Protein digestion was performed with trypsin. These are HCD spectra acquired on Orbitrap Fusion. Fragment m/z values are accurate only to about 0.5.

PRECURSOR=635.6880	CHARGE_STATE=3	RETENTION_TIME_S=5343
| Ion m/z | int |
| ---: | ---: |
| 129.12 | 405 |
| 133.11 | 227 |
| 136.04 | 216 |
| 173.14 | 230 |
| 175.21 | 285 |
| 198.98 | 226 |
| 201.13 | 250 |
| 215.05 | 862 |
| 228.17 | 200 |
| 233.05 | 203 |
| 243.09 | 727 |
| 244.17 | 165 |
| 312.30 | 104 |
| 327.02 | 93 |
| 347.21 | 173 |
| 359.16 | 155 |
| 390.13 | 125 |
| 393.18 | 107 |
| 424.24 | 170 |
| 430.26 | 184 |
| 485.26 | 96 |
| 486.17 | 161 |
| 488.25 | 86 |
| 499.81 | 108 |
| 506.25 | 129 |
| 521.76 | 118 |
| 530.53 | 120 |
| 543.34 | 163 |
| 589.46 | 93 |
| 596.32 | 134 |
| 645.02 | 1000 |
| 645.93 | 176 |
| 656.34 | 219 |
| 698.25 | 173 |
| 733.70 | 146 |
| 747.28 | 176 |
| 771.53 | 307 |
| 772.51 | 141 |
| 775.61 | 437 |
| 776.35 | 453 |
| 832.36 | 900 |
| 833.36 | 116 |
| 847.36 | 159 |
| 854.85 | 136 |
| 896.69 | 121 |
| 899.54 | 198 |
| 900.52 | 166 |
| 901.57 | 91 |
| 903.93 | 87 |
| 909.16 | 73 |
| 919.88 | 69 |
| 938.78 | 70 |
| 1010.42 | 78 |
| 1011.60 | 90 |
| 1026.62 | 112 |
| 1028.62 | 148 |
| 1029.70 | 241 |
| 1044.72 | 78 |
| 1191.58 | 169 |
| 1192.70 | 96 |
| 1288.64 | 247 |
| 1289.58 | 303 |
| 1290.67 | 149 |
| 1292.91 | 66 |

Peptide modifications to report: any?
None.

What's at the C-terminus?
Arginine, R.

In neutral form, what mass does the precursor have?
1904.042 Da, from (m/z − 1.00728) × 3.

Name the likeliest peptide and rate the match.
LELGGFPYEKDLIAAIR
Confidence: confident

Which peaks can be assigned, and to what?
645.02 = y11++, 832.36 = y15++, 215.05 = a2, 243.09 = b2, 775.61 = y14++, 771.53 = y7, 175.21 = y1, 1288.64 = y11, 656.34 = y6, 136.04 = imm Y, 899.54 = y8, 430.26 = y4, 747.28 = y13++, 1191.58 = y10, 543.34 = y5, 359.16 = y3, 1028.62 = y9, 772.51 = y7 iso1, 596.32 = y10++, 896.69 = y16++, 1192.70 = y10 iso1, 1010.42 = y9-H2O

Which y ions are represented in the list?
y1, y3, y4, y5, y6, y7, y8, y9, y10, y11, y13, y14, y15 and y16.

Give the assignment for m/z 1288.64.
The peak at m/z 1288.64 is the ion y11, which here means the last 11 residues (PYEKDLIAAIR), charge 1+.

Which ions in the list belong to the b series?
b2.